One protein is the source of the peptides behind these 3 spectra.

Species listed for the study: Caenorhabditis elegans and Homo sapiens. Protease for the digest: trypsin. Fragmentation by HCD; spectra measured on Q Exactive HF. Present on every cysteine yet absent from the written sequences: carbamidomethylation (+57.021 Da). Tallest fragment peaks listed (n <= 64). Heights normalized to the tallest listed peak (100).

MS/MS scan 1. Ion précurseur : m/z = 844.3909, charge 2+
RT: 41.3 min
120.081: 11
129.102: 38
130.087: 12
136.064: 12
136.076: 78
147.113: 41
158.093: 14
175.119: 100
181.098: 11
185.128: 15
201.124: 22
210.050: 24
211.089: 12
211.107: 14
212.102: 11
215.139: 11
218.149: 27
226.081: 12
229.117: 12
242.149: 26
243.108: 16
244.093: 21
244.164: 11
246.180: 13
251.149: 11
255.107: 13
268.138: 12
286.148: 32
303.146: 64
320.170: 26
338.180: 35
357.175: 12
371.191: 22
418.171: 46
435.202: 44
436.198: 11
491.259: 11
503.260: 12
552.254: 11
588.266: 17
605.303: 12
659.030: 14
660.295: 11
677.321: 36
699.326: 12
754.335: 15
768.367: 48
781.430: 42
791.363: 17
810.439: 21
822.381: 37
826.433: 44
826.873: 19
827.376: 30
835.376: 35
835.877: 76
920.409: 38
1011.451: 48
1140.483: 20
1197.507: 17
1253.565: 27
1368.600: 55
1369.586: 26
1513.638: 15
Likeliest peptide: YRDLENEYNSTQR (confidence 0.99)
Peaks accounted for:
136.08,imm. Y
158.09,y1-NH3
175.12,y1
201.12,int. DL-CO
226.08,int. EN-H2O
229.12,int. DL
244.09,int. EN
286.15,y2-NH3
303.15,b2-NH3
320.17,b2
357.18,int. LEN
418.17,b3-NH3
435.20,b3
491.26,y4
588.27,y5-NH3
605.30,y5
660.30,b5-NH3
677.32,b5
754.34,y12-NH3++
768.37,y6
791.36,b6
835.38,p-H2O++
835.88,p-NH3++
920.41,b7
1011.45,y8
1140.48,y9
1197.51,b9
1253.57,y10
1368.60,y11
1513.64,b12

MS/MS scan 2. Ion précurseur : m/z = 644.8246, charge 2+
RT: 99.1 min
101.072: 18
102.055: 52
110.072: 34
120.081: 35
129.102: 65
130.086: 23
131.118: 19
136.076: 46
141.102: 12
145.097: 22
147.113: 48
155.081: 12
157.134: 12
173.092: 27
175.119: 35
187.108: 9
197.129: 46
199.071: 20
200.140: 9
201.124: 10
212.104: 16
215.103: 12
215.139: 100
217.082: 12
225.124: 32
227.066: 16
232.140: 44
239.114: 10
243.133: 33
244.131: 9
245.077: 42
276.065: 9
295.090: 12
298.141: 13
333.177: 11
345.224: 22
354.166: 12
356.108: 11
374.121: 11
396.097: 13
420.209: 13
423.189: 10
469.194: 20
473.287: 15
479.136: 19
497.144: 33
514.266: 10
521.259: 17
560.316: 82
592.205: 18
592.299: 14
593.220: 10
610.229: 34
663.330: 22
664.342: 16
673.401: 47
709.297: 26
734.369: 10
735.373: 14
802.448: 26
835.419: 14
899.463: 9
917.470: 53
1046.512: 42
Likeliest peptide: ELEDELSQIGR (confidence 0.99)
Peaks accounted for:
101.07,imm. Q
102.06,a1
175.12,y1
215.14,a2
225.12,b2-H2O
232.14,y2
243.13,b2
345.22,y3
354.17,b3-H2O
356.11,int. EDE-H2O
374.12,int. EDE
469.19,b4-H2O
473.29,y4
560.32,y5
673.40,y6
802.45,y7
899.46,y8-H2O
917.47,y8
1046.51,y9

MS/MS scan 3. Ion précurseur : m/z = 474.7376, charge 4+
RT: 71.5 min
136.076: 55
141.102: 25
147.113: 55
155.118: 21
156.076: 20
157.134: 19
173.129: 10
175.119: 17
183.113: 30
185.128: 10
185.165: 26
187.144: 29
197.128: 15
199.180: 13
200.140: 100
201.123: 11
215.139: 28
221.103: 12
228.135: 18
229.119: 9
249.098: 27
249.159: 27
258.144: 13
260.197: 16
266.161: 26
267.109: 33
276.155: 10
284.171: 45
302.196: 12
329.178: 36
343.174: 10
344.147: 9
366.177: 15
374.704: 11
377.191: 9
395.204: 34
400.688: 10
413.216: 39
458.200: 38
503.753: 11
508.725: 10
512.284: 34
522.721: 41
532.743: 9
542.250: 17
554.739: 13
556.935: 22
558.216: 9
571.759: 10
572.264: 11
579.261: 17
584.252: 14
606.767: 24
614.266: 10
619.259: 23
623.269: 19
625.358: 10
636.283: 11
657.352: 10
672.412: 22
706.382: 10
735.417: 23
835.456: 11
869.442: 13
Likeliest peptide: NILDRYHDDELVEHK (confidence 0.99)
Peaks accounted for:
136.08,imm. Y
147.11,y1
200.14,a2
228.14,b2
266.16,y2-H2O
284.17,y2
343.17,b8+++
366.18,int. VEH
395.20,y3-H2O
413.22,y3
512.28,y4
556.94,y13+++
571.76,b9++
572.26,b9++ iso1
625.36,y5
636.28,b10++
869.44,y7

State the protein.
Rootletin-like coiled-coil domain-containing protein (lfi-1, A0A5E4LWV7, Caenorhabditis elegans).